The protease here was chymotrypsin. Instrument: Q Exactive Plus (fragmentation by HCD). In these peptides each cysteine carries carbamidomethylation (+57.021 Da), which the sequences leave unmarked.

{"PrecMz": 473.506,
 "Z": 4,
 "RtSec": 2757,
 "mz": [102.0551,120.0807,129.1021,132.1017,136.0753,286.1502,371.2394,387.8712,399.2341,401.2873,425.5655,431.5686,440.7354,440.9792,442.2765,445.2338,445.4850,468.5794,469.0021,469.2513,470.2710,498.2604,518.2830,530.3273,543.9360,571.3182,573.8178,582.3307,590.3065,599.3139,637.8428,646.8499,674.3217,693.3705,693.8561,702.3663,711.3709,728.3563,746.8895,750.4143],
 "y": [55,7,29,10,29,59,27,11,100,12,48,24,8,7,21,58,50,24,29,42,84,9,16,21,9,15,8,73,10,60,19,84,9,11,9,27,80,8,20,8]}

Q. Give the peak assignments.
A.
immonium E 102.0551
y1 132.1017
immonium Y 136.0753
b2 286.1502
a3 371.2394
b3 399.2341
y3 401.2873
y10³⁺ 431.5686
a4 442.2765
prec-H2O⁴⁺ 469.0021
prec-NH3⁴⁺ 469.2513
b4 470.2710
y12³⁺ 498.2604
y8²⁺ 518.2830
y4 530.3273
a5 571.3182
y9-NH3²⁺ 573.8178
y9²⁺ 582.3307
b5 599.3139
y10-H2O²⁺ 637.8428
y10²⁺ 646.8499
y11-H2O²⁺ 702.3663
y11²⁺ 711.3709
b6 728.3563
y12²⁺ 746.8895
y6 750.4143

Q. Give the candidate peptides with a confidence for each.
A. RELAEEKREGYERLL
Match probability: 0.99
Other contenders: n/a

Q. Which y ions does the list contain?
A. y1, y3, y4, y6, y8, y9, y10, y11 and y12.

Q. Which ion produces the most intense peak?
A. At m/z 399.2341: b3, corresponding to the first 3 residues (REL), charge 1+.

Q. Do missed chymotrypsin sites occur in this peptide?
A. 3, C-terminal to L3, Y11 and L14.